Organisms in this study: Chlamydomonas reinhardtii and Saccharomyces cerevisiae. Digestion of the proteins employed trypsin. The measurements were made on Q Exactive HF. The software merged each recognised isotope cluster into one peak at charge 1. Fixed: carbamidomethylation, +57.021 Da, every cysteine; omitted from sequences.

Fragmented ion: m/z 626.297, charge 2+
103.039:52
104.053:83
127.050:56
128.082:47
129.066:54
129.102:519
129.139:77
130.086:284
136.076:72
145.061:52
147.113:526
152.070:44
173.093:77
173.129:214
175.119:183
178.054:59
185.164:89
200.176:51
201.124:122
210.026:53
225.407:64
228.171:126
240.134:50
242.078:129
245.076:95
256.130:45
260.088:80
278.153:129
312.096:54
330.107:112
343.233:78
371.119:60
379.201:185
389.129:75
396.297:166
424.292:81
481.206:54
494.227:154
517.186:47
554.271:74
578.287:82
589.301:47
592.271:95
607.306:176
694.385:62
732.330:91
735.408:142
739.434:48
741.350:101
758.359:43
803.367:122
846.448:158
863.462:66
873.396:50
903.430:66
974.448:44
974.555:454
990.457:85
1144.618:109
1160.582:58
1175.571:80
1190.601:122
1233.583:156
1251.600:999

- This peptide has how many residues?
  11 residues.

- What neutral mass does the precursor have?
  1250.579 Da, i.e. (m/z − 1.00728) × 2.

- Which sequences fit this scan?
  GSDEQKIDTMK
Probability: 99%

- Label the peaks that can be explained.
  147.113 (y_1), 278.153 (y_2), 379.201 (y_3), 494.227 (y_4), 607.306 (y_5), 735.408 (y_6), 863.462 (y_7), 554.271 (y_9^2), 145.061 (b_2), 260.088 (b_3), 389.129 (b_4), 517.186 (b_5), 758.359 (b_7), 873.396 (b_8), 974.448 (b_9), 129.102 (y_1-18), 130.086 (y_1-17), 589.301 (y_5-18), 846.448 (y_7-17), 127.050 (b_2-18), 242.078 (b_3-18), 371.119 (b_4-18), 741.350 (b_7-17), 104.053 (Imm-M)

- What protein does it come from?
  Coatomer subunit beta (SEC26, P41810, Saccharomyces cerevisiae), residues 35 to 45.

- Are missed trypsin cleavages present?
  Missed cleavages: 1; C-terminal to K6.

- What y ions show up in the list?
  y1, y2, y3, y4, y5, y6, y7 and y9.

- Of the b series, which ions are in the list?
  b2, b3, b4, b5, b7, b8 and b9.